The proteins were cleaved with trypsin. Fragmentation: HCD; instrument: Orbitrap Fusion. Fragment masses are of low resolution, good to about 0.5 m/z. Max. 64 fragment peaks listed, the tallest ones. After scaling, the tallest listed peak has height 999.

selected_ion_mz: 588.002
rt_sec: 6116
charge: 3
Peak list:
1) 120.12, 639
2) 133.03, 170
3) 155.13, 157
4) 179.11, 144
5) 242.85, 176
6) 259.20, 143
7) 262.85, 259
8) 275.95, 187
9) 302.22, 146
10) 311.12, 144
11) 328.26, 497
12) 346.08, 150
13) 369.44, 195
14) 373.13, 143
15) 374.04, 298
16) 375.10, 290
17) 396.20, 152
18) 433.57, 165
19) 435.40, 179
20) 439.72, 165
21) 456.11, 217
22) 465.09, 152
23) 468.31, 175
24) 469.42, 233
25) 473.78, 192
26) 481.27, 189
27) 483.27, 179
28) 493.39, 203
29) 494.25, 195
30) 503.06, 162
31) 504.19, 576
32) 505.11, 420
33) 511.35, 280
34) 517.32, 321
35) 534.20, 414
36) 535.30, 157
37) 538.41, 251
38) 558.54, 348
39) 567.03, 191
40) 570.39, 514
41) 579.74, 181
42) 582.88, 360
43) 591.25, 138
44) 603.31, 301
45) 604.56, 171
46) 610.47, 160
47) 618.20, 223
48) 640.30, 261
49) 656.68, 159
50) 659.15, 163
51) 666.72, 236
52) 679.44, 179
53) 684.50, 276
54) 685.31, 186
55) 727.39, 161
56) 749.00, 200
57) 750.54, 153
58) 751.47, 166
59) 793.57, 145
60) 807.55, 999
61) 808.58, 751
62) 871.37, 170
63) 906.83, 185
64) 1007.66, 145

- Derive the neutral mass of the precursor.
  1760.984 Da, the result of (m/z minus 1.00728) times 3.

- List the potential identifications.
    QILGVPFTVGFVEISR [99%]

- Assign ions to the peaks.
  120.12 [imm F]; 302.22 [y5^2+]; 469.42 [b9-H2O^2+]; 504.19 [y4]; 511.35 [b5]; 591.25 [b6-NH3]; 603.31 [y5]; 750.54 [y6]; 807.55 [y7]; 1007.66 [y9]

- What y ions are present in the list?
  y4, y5, y6, y7 and y9.

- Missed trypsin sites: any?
  No site was missed.

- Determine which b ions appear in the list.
  b5.